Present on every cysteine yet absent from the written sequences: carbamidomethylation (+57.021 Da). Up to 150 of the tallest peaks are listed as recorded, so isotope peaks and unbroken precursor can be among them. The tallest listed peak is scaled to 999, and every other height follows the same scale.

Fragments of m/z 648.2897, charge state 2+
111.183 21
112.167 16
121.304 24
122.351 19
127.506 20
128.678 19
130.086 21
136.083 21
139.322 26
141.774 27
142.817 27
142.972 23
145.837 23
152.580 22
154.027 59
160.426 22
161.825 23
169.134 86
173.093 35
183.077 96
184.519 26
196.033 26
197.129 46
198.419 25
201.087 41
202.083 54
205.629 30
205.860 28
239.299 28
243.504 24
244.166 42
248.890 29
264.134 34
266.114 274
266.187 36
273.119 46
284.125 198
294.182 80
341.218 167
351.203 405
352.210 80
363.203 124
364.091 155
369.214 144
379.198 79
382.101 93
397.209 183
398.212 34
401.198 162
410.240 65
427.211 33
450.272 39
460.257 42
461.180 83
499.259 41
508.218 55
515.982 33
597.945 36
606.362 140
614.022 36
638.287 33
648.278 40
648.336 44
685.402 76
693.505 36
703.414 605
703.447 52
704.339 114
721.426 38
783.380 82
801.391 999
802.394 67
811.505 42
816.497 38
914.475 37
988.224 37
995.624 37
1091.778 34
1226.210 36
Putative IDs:
1. EAT(ph)LPPVS(ph)PPK | 99%
PTMs: phosphorylation on T3 and phosphorylation on S8
Precursor mass error: +2.9 ppm
Backbone bonds with an ion: 7 of 10
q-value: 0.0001
Protein match: Eukaryotic translation initiation factor 4 gamma 1 (Eif4g1, Q6NZJ6)
Residues: 1224-1234
Precursor neutral mass: 1294.565 Da
Matched peaks:
m/z 244.166: y2
m/z 341.218: y3
m/z 508.218: y4
m/z 704.339: y6
m/z 801.391: y7
m/z 401.198: y7++
m/z 914.475: y8
m/z 201.087: b2
m/z 382.101: b3
m/z 130.086: y1-NH3
m/z 410.240: y4-H3PO4
m/z 606.362: y6-H3PO4
m/z 703.414: y7-H3PO4
m/z 783.380: y7-H2O
m/z 816.497: y8-H3PO4
m/z 499.259: y9-H3PO4++
m/z 183.077: b2-H2O
m/z 284.125: b3-H3PO4
m/z 364.091: b3-H2O
m/z 397.209: b4-H3PO4
m/z 173.093: a2
m/z 169.134: int PV-CO
m/z 197.129: int PV
m/z 294.182: int PPV
m/z 461.180: int PPVS(ph)
m/z 398.212: b4-H3PO4 isotope
m/z 802.394: y7 isotope

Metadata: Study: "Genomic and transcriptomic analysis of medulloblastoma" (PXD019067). The specimen is from Mus musculus. Conditions of this sample: material: cerebellar neural progenitor cells (primary culture); extract: phosphopeptides. The digest was prepared with trypsin. The measurements were made on LTQ Orbitrap Elite.